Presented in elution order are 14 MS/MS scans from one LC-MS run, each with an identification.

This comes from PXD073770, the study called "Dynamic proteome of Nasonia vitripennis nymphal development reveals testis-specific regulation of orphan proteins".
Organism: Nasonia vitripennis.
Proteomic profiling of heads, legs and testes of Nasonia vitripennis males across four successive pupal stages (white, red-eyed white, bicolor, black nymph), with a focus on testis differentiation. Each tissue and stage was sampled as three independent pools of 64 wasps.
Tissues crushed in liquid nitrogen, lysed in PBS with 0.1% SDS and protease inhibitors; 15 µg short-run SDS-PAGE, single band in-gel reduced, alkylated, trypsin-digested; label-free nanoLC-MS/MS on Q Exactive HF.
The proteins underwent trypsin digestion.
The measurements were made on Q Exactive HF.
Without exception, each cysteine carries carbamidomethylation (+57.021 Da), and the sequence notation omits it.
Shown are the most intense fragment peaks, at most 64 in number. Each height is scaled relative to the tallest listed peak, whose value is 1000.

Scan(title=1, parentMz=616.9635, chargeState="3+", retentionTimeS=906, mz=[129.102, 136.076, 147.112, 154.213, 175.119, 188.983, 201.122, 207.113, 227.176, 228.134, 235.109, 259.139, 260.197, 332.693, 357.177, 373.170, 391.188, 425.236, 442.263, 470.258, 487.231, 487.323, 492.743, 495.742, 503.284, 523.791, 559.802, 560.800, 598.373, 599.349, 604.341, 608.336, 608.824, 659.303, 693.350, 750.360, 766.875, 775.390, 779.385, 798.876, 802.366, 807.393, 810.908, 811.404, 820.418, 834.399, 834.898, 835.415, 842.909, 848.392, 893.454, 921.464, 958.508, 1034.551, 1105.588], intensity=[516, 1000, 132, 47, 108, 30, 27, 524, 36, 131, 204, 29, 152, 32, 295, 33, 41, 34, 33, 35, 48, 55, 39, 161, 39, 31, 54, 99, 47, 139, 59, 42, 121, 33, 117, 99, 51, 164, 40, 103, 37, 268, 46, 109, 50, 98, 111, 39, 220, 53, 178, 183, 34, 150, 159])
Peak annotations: 129.102 y_1-H2O | 136.076 immonium Y | 147.112 y_1 | 207.113 a_2 | 235.109 b_2 | 332.693 y_5^2 | 693.350 y_11^2 | 750.360 y_12^2 | 775.390 y_13-CH4SO^2 | 798.876 y_13-NH3^2 | 807.393 y_13^2 | 810.908 y_14-CH4SO^2 | 811.404 y_14-CH4SO^2 isotope | 834.399 y_14-NH3^2 | 834.898 y_14-NH3^2 isotope | 842.909 y_14^2 | 893.454 y_7
Top hit: YANNSNYKNDTM(+15.99)IRK picked at isotope +1 (99%)
Modifications: oxidation on M12
Formula: C77H122N24O27S
Cleavages seen: 7 of 14
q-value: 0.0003

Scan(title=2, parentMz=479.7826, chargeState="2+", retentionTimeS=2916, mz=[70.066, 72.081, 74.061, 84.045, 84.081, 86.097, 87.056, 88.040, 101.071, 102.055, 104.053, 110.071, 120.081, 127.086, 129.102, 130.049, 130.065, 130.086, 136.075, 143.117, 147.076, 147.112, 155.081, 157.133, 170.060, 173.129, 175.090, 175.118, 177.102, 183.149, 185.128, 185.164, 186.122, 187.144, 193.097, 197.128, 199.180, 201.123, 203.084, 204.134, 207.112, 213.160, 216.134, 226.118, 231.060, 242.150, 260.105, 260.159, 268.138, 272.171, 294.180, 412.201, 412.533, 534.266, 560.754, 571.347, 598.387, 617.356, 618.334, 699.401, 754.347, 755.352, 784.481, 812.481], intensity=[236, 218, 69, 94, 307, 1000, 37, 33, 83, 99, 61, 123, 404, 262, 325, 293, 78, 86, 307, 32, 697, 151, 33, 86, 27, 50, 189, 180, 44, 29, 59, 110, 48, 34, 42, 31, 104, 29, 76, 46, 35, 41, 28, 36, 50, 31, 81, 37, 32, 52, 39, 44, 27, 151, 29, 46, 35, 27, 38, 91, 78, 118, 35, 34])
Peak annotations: 84.045 immonium E-H2O | 84.081 immonium K-NH3 | 86.097 immonium L/I | 101.071 immonium Q | 102.055 immonium E | 130.049 y_1-NH3 | 147.076 y_1 | 216.134 b_2 | 242.150 y_2-H2O | 260.159 y_2 | 571.347 b_5 | 699.401 b_7 | 812.481 b_8
Top hit: KSELLAGIQ (95%)
Modifications: none
Formula: C42H75N11O14
Cleavages seen: 4 of 8
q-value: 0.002
Specificity: one end was not made by the enzyme

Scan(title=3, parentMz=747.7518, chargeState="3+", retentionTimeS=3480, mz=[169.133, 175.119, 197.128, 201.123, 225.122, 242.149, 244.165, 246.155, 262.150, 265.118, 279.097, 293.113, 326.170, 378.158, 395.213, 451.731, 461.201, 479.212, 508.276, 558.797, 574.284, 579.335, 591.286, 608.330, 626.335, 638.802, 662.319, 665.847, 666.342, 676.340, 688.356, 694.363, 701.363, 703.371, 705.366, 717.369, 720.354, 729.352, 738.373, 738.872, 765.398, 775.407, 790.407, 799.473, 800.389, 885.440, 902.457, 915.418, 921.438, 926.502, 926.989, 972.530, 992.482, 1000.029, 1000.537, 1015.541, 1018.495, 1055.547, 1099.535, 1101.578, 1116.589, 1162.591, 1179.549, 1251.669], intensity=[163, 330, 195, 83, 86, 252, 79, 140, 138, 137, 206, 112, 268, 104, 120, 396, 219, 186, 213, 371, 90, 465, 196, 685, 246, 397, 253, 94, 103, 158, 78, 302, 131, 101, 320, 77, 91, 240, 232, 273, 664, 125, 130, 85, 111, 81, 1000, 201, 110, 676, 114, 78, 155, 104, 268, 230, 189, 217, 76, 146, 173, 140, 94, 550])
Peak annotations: 175.119 y_1 | 246.155 y_2 | 703.371 y_7 | 790.407 y_8 | 921.438 y_9 | 926.502 y_18^2 | 992.482 y_10 | 1000.029 y_19^2 | 1000.537 y_19^2 isotope | 1162.591 y_12
Top hit: KIFPIDKHVGIAMSGLTADAR picked at isotope +1 (90%)
Modifications: none
Formula: C100H166N28O28S
Cleavages seen: 9 of 20
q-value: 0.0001

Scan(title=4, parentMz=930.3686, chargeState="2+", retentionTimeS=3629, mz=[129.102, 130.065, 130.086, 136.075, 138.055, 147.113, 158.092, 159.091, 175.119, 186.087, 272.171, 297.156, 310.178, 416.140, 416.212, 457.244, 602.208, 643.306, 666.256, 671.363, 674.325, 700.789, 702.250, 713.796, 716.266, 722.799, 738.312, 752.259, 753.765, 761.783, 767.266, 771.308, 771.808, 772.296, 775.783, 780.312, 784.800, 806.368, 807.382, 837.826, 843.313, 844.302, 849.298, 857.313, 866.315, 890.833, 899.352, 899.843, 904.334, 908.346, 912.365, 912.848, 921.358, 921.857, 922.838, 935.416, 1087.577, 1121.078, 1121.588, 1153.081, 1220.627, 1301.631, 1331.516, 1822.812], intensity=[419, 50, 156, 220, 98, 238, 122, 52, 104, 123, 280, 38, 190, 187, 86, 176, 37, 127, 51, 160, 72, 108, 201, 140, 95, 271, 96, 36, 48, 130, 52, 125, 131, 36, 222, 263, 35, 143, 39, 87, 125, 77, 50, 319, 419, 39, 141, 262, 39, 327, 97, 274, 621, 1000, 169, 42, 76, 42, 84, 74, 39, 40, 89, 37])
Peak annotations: 129.102 y_1-H2O | 130.086 y_1-NH3 | 136.075 immonium Y | 147.113 y_1 | 158.092 a_2 | 186.087 b_2 | 310.178 y_2 | 416.140 b_4 | 457.244 y_3 | 643.306 y_5 | 666.256 y_10^2 | 713.796 y_11-H2O^2 | 722.799 y_11^2 | 771.308 y_12-H2O^2 | 771.808 y_12-NH3^2 | 780.312 y_12^2 | 806.368 y_6 | 837.826 y_13^2 | 921.358 precursor-H2O^2 | 921.857 precursor-NH3^2 | 935.416 y_7 | 1331.516 y_10
Top hit: NADDITQEEYGEFYK, carrying a calcium ion in place of two protons (+37.947 Da) at an undetermined site (90%)

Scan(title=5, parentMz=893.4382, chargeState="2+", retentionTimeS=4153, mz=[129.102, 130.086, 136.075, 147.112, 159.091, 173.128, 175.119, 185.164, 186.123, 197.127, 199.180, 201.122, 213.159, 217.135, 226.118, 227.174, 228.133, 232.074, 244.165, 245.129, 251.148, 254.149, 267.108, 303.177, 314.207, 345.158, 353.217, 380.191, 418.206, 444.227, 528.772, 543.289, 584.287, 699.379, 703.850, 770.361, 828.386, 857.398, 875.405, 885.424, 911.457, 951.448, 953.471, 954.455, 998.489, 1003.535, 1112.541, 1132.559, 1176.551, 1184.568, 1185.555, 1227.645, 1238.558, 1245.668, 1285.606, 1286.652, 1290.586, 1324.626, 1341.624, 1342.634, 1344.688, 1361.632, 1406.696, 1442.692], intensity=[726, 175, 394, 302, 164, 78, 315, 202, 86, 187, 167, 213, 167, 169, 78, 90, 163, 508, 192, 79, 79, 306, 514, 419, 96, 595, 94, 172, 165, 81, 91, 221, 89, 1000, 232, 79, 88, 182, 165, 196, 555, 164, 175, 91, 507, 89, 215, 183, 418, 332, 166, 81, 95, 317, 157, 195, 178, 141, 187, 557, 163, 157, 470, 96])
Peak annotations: 159.091 immonium W | 175.119 y_1 | 185.164 LV-CO internal | 213.159 LV internal | 232.074 b_2 | 303.177 y_2 | 345.158 b_3 | 418.206 y_3 | 444.227 b_4 | 584.287 b_6-H2O | 699.379 y_6 | 770.361 b_7-H2O | 857.398 b_8-H2O | 875.405 b_8 | 911.457 y_8 | 954.455 b_9-H2O | 998.489 y_9 | 1184.568 y_10 | 1285.606 y_11 | 1324.626 y_12-H2O | 1342.634 y_12
Top hit: ACLVGTWSPDPAIN(+0.98)QR (98%)
Modifications: deamidation on N14
Formula: C77H120N22O25S
Cleavages seen: 11 of 15
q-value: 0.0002

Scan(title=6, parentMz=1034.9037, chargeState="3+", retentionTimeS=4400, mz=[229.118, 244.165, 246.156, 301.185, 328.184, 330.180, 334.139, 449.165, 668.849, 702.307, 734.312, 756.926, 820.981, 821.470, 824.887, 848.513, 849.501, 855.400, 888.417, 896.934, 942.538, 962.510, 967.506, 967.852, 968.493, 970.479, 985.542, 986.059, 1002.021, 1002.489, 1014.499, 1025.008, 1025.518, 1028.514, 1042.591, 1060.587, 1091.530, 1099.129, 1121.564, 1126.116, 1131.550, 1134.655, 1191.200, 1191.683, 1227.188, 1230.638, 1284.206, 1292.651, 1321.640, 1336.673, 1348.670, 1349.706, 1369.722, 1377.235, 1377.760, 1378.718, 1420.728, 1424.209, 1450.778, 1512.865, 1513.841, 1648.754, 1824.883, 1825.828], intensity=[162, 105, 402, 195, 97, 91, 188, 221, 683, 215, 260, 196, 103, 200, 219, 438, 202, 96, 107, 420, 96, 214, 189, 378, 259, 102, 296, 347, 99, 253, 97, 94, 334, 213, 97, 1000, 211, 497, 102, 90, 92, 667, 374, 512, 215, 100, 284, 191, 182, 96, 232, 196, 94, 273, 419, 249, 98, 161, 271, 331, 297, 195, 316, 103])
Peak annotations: 330.180 b_3-H2O | 334.139 FGE internal | 449.165 FGED internal | 702.307 b_7-H2O | 756.926 y_14^2 | 820.981 y_15^2 | 848.513 y_8 | 1042.591 y_10-H2O | 1060.587 y_10 | 1099.129 y_20^2 | 1126.116 y_21-NH3^2 | 1131.550 b_11 | 1134.655 y_21^2 | 1191.200 y_22^2 | 1284.206 y_24^2 | 1377.235 y_26^2 | 1450.778 y_27^2 | 1512.865 y_14
Top hit: SIFGEDALANLSIEKPLNKPDAPVVGHIR picked at isotope +2 (90%)
Modifications: none
Formula: C139H226N38O42
Cleavages seen: 11 of 28
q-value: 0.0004

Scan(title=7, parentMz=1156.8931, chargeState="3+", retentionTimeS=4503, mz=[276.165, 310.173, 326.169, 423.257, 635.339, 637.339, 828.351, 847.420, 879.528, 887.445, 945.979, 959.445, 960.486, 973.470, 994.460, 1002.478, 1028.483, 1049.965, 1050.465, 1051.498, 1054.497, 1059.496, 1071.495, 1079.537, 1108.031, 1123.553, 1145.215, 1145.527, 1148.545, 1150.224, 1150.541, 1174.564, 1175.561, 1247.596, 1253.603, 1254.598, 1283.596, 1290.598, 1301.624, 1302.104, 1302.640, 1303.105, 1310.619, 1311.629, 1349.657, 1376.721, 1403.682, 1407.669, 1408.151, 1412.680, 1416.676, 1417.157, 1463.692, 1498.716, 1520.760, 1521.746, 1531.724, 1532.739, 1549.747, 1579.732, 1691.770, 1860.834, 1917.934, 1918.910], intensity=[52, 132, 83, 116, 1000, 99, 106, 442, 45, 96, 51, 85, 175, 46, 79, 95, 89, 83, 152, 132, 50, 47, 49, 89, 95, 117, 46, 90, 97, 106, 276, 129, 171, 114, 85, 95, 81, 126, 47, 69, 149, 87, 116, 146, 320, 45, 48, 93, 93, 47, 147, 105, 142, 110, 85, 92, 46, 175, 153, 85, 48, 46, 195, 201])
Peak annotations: 310.173 y_2 | 326.169 LPD internal | 423.257 y_3 | 635.339 y_5 | 828.351 b_7-NH3 | 847.420 y_7 | 959.445 y_16^2 | 960.486 y_8 | 973.470 b_8 | 1002.478 b_17^2 | 1059.496 b_18^2 | 1108.031 b_19^2 | 1123.553 y_9 | 1150.224 precursor-H2O^3 | 1150.541 precursor-NH3^3 | 1247.596 y_21^2 | 1301.624 b_22-H2O^2 | 1302.104 b_22-NH3^2 | 1302.640 y_22-H2O^2 | 1303.105 y_22-NH3^2 | 1310.619 b_22^2 | 1311.629 y_22^2 | 1349.657 y_11 | 1407.669 b_24-H2O^2 | 1408.151 b_24-NH3^2 | 1412.680 b_12 | 1416.676 b_24^2 | 1463.692 y_12 | 1498.716 y_25^2 | 1521.746 a_13 | 1531.724 b_13-H2O | 1532.739 b_13-NH3 | 1549.747 b_13 | 1917.934 y_16
Top hit: QIDNPNYKGPWVHPEIDNPEYLPDPDLYK picked at isotope +2 (99%)
Modifications: none
Formula: C160H228N38O49
Cleavages seen: 14 of 28
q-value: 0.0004

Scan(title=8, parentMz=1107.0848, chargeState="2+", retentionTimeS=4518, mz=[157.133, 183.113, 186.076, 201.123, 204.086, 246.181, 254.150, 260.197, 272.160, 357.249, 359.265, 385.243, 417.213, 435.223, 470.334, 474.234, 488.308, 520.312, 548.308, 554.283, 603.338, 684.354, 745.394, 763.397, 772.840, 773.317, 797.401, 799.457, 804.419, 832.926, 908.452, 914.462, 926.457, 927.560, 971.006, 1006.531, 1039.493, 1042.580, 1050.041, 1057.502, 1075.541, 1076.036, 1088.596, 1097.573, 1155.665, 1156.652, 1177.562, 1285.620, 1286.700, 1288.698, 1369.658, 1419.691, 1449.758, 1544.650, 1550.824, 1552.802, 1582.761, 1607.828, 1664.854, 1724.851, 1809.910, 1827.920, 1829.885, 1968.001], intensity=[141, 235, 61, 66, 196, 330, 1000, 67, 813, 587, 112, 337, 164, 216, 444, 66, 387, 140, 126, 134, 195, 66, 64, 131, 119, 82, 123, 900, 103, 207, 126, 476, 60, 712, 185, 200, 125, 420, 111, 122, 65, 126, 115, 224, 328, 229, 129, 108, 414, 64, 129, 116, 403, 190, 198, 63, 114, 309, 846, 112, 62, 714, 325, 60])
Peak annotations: 183.113 b_2-H2O | 201.123 b_2 | 246.181 y_2 | 254.150 b_3-H2O | 272.160 b_3 | 357.249 a_4 | 359.265 y_3 | 385.243 b_4 | 435.223 SAIY internal | 488.308 y_4 | 520.312 a_5 | 548.308 b_5 | 554.283 PVDEI internal | 603.338 y_5 | 745.394 b_8-H2O | 763.397 b_8 | 799.457 y_7 | 804.419 y_14^2 | 832.926 y_15^2 | 908.452 b_9-H2O | 914.462 y_16^2 | 926.457 b_9 | 927.560 y_8 | 971.006 y_17^2 | 1006.531 y_18^2 | 1039.493 b_10-H2O | 1042.580 y_9 | 1050.041 y_19^2 | 1057.502 b_10 | 1097.573 precursor-H2O^2 | 1155.665 y_10 | 1285.620 b_12 | 1286.700 y_11 | 1449.758 y_12 | 1550.824 y_13 | 1607.828 y_14 | 1664.854 y_15 | 1724.851 b_16 | 1809.910 y_16-H2O | 1827.920 y_16
Top hit: LSAIYGGTYMLDKPVDEIVK picked at isotope +1 (99%)
Modifications: none
Formula: C101H162N22O31S
Cleavages seen: 17 of 19
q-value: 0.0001

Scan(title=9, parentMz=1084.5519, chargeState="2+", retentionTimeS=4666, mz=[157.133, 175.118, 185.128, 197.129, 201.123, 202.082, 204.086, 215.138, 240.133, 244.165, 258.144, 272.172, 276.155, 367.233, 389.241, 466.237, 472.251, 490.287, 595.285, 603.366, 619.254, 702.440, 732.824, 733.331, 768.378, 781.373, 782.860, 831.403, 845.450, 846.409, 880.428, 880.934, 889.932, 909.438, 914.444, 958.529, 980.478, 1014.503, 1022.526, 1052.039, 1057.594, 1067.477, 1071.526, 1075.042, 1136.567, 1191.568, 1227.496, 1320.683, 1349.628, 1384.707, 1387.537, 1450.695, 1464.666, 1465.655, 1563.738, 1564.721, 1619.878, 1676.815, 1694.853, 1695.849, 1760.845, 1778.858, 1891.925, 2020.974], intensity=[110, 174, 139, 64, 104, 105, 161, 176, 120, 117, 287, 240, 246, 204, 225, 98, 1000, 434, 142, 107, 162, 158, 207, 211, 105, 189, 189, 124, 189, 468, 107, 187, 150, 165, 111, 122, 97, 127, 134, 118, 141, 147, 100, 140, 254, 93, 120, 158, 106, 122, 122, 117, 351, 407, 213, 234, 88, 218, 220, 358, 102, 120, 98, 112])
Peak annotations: 197.129 IT-H2O internal | 215.138 IT internal | 258.144 y_2-H2O | 276.155 y_2 | 389.241 y_3 | 472.251 b_4 | 490.287 y_4 | 603.366 y_5 | 619.254 PAGFMD internal | 702.440 y_6 | 732.824 b_13^2 | 733.331 b_13^2 isotope | 846.409 b_7 | 880.428 b_16-H2O^2 | 880.934 b_16-NH3^2 | 1014.503 b_9 | 1071.526 b_10 | 1075.042 precursor-NH3^2 | 1320.683 y_12 | 1349.628 b_12 | 1464.666 b_13 | 1563.738 b_14 | 1676.815 b_15 | 1694.853 y_15 | 1695.849 y_15 isotope | 1760.845 b_16-NH3
Top hit: VRTDPNYPAGFMDVITIEK picked at isotope +2 (99%)
Modifications: none
Formula: C97H152N24O30S
Cleavages seen: 10 of 18
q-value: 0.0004

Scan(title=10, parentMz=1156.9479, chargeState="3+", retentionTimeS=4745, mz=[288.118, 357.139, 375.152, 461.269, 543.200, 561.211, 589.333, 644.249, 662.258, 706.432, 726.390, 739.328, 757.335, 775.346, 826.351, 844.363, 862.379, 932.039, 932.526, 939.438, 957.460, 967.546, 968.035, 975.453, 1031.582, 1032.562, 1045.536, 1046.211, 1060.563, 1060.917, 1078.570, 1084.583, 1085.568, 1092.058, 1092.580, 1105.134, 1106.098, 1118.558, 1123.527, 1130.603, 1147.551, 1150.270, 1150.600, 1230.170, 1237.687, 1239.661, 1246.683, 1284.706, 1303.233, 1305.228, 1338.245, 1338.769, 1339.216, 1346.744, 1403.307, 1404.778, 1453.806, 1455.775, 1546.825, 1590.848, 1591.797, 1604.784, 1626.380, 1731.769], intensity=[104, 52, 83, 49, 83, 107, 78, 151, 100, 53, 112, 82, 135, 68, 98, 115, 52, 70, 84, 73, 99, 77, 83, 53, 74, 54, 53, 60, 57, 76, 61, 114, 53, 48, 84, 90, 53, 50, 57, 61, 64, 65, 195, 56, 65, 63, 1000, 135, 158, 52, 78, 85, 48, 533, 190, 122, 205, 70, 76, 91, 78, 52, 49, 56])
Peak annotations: 288.118 b_3 | 357.139 b_4-H2O | 375.152 b_4 | 461.269 y_4 | 543.200 b_6-H2O | 561.211 b_6 | 589.333 y_5 | 644.249 b_7-H2O | 662.258 b_7 | 726.390 y_6 | 757.335 b_8-H2O | 775.346 b_8 | 844.363 b_9-H2O | 862.379 b_9 | 957.460 b_10-H2O | 967.546 y_17^2 | 975.453 b_10 | 1031.582 y_18^2 | 1092.058 b_21^2 | 1105.134 y_19^2 | 1150.270 precursor-H2O^3 | 1150.600 precursor-NH3^3 | 1237.687 y_22-H2O^2 | 1239.661 b_24-NH3^2 | 1246.683 y_22^2 | 1284.706 y_11 | 1303.233 y_23^2 | 1338.245 y_24-NH3^2 | 1346.744 y_24^2 | 1403.307 y_25^2 | 1453.806 y_26^2 | 1546.825 y_28^2
Top hit: SEASGETISLPSVFKAPIRPDVVNFVHQQVSK picked at isotope +2 (90%)
Modifications: none
Formula: C155H248N42O48
Cleavages seen: 14 of 31
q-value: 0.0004

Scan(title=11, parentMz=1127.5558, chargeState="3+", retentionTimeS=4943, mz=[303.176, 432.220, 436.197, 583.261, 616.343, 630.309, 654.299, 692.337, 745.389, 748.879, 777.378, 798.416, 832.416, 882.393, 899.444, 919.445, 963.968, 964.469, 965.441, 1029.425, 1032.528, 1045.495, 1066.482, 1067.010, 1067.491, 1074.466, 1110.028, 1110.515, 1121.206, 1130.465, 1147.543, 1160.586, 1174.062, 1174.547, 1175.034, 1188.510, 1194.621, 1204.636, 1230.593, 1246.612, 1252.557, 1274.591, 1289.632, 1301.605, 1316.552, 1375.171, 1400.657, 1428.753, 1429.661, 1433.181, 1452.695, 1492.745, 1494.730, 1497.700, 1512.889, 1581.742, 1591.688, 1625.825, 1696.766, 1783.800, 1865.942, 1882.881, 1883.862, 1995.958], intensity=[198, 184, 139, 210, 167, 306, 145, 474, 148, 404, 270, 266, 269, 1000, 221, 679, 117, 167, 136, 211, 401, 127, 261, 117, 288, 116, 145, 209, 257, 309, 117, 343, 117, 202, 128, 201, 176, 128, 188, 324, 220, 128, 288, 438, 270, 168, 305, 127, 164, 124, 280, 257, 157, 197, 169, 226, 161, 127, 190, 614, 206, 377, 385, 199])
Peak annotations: 303.176 y_3 | 432.220 y_4 | 616.343 y_6 | 630.309 b_6 | 692.337 b_12^2 | 745.389 y_7 | 748.879 b_13^2 | 777.378 b_7 | 798.416 b_14^2 | 832.416 y_8 | 899.444 b_16^2 | 919.445 y_9 | 963.968 b_17^2 | 964.469 b_17^2 isotope | 1032.528 y_10 | 1045.495 b_18^2 | 1067.010 y_19^2 | 1110.028 b_19^2 | 1121.206 precursor-NH3^3 | 1147.543 b_10 | 1160.586 y_11 | 1174.062 b_20^2 | 1230.593 b_21^2 | 1246.612 b_11 | 1289.632 y_12 | 1375.171 y_24^2 | 1452.695 y_13 | 1581.742 y_14 | 1696.766 y_15 | 1783.800 y_16 | 1882.881 y_17 | 1995.958 y_18
Top hit: KASVEDFPLCVHLVSDEYEQLSSEALEAGR picked at isotope +2 (90%)
Modifications: only the fixed ones
Formula: C146H228N38O52S
Cleavages seen: 19 of 29
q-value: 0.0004

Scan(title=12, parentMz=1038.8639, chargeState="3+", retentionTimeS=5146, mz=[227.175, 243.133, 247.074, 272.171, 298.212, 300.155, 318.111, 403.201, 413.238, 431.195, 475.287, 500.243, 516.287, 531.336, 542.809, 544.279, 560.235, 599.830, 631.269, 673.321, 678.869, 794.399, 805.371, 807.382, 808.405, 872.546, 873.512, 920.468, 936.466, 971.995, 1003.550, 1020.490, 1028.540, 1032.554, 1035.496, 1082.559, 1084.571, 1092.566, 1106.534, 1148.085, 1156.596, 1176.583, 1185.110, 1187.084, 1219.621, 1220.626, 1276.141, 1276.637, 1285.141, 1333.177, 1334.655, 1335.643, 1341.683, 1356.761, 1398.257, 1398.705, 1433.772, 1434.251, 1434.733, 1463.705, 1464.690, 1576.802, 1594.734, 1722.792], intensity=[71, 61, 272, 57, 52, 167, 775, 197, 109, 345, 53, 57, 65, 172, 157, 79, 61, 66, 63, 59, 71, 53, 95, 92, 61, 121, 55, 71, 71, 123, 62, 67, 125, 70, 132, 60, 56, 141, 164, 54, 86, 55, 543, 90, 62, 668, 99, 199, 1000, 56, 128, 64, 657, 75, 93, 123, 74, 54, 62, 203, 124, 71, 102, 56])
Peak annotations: 227.175 LI internal | 243.133 IE internal | 247.074 b_2 | 298.212 ALI internal | 300.155 DAL internal | 318.111 b_3 | 403.201 a_4 | 413.238 DALI internal | 431.195 b_4 | 516.287 a_5 | 531.336 y_4 | 542.809 y_9^2 | 544.279 b_5 | 599.830 y_10^2 | 673.321 b_6 | 678.869 y_12^2 | 808.405 y_14^2 | 872.546 y_7 | 936.466 y_16^2 | 971.995 y_17^2 | 1028.540 y_18^2 | 1092.566 y_19^2 | 1148.085 y_20-NH3^2 | 1156.596 y_20^2 | 1176.583 y_21-NH3^2 | 1185.110 y_21^2 | 1220.626 y_22^2 | 1276.141 y_23-H2O^2 | 1276.637 y_23-NH3^2 | 1285.141 y_23^2 | 1333.177 y_24-NH3^2 | 1341.683 y_24^2 | 1433.772 y_26^2
Top hit: MDALIEAGQQLAQQMQSANPDLIDSLRR picked at isotope +2 (99%)
Modifications: none
Formula: C129H218N40O45S2
Cleavages seen: 17 of 27
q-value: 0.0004

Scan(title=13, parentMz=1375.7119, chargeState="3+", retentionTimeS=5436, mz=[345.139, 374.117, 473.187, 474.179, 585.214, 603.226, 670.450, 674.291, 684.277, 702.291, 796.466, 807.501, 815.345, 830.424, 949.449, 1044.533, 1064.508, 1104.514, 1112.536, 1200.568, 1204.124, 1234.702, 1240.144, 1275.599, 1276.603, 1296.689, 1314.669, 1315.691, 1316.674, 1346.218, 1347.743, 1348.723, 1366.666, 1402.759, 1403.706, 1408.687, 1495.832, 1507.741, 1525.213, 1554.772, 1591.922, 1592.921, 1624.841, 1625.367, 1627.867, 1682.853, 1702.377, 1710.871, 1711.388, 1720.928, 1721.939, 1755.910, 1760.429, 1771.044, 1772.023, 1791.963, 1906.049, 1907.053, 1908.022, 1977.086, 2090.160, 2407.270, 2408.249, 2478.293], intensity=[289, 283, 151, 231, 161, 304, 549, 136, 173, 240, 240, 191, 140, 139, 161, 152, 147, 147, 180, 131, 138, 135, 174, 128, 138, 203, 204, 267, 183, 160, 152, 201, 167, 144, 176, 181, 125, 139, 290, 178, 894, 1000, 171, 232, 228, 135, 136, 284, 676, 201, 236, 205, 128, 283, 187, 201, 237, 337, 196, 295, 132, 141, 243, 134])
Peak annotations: 345.139 b_3 | 374.117 DEE internal | 473.187 DEEV internal | 474.179 b_4 | 585.214 b_5-H2O | 603.226 b_5 | 670.450 y_6 | 684.277 b_6-H2O | 702.291 b_6 | 796.466 y_14^2 | 807.501 y_7 | 1234.702 y_11 | 1240.144 y_23^2 | 1296.689 y_24^2 | 1346.218 y_25^2 | 1402.759 y_26^2 | 1495.832 y_28^2 | 1591.922 y_14 | 1592.921 y_14 isotope | 1625.367 y_31^2 | 1702.377 y_33-H2O^2 | 1711.388 y_33^2 | 1907.053 y_17 | 2408.249 y_22
Top hit: TQDEEVGDGTTSVIVLAGEMLAN(+0.98)AEPFLEQGLHPTVIIK picked at isotope +2 (85%)
Modifications: deamidation on N23
Formula: C181H292N44O63S
Cleavages seen: 16 of 38

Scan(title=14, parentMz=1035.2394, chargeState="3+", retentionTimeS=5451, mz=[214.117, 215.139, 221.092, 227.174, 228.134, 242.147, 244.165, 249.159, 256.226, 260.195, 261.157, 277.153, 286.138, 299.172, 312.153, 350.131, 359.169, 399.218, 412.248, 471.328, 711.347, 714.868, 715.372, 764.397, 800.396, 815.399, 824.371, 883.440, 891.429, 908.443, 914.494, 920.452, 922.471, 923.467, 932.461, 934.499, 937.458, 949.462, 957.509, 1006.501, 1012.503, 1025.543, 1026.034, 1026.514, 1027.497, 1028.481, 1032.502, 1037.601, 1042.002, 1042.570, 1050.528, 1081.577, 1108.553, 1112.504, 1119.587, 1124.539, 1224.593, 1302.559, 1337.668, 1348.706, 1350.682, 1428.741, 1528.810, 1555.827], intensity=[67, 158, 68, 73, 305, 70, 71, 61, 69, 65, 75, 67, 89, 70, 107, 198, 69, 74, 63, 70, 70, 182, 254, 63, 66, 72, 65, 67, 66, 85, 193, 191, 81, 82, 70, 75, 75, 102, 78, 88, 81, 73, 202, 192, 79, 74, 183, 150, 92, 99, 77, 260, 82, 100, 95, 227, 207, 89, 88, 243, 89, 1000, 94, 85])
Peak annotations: 221.092 b_2 | 228.134 GGL internal | 242.147 IAG internal | 286.138 GEV internal | 350.131 b_3 | 359.169 PGGF internal | 399.218 GEVL internal | 471.328 y_4 | 714.868 y_14^2 | 715.372 y_14^2 isotope | 764.397 y_15^2 | 824.371 b_7 | 934.499 y_19^2 | 937.458 b_8 | 957.509 y_9 | 1050.528 b_9 | 1348.706 b_13 | 1428.741 y_14
Top hit: YGEVLFDILIAGGLLVPGGFIAQDGDKPVK picked at isotope +2 (90%)
Modifications: none
Formula: C146H229N33O41
Cleavages seen: 11 of 29
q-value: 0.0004